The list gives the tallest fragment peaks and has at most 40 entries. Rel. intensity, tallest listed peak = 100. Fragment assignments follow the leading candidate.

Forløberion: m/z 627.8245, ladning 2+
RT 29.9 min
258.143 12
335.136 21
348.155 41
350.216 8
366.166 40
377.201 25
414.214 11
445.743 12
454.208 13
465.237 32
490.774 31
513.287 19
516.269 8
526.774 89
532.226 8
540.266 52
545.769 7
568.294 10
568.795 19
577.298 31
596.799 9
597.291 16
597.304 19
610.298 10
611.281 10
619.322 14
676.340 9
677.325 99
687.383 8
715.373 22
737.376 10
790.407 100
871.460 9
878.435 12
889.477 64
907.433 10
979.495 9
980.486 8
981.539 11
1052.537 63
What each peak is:
y3 +TEK: 377.201
y4 +Y: 540.266
y5 +H: 677.325
y6 +L: 790.407
y7 +V: 889.477
y8 +Y: 1052.537
y8++: 526.774
y9++ +T: 577.298
b3 +TTY: 366.166
b4 +V: 465.237
b6 +LH: 715.373
b7 +Y: 878.435
b8 +T: 979.495
y2-H2O: 258.143
y7-H2O: 871.460
y9-H2O++: 568.294
b3-H2O: 348.155
b9-H2O++: 545.769
a6: 687.383
internal-VLH: 350.216
internal-LHY: 414.214
Suggested sequence: TTYVLHYTEK (confidence 0.99)
Formula: C58H87N13O18 | Precursor error: +4.2 ppm | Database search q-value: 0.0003 | Precursor neutral mass: 1253.634 Da

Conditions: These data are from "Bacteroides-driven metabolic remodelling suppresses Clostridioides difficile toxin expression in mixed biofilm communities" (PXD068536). Taxon: Phocaeicola dorei CL02T00C15. Proteolysis: trypsin. These spectra were measured on timsTOF Pro.